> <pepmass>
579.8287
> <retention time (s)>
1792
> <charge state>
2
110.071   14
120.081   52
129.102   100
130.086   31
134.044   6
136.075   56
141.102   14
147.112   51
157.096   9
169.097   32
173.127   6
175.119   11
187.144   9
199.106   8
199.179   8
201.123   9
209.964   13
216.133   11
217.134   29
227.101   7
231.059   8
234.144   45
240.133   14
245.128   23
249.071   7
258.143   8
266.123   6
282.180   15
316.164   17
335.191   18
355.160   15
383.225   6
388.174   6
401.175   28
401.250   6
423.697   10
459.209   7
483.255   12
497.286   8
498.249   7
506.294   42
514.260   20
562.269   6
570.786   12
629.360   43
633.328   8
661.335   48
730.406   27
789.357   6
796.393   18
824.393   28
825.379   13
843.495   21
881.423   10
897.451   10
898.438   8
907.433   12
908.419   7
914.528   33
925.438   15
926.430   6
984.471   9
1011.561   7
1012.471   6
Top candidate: FPALTPEQKK (high)
PTMs: none
Monoisotopic mass: 1157.6445 Da
Mass error: -1.4 ppm
Matched intensity: 45%
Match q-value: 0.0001
Source protein: Fructose-bisphosphate aldolase B (Aldob, Q91Y97)
Protein positions: 5-14
Neutral mass: 1157.643 Da
Residues the ladder does not order: P6-K9
Identified fragments: F immonium at 120.081; y1-H2O+ at 129.102; y1-NH3+ at 130.086; y1+ at 147.112; a2+ at 217.134; b2+ at 245.128; int PAL at 282.180; b3+ at 316.164; int PEQ at 355.160; int PEQK at 483.255; y9-H2O++ at 497.286; y9++ at 506.294; y5+ at 629.360; y6+ at 730.406; y7+ at 843.495; y8+ at 914.528

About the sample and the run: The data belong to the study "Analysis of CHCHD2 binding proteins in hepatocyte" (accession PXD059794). The sample was sourced from Mus musculus. Sample details: material: primary hepatocytes; genotype: overexpression of human CHCHD2 (adenovirus); extract: co-immunoprecipitation eluate. The proteins were cleaved with trypsin. Which instrument? Q Exactive HF.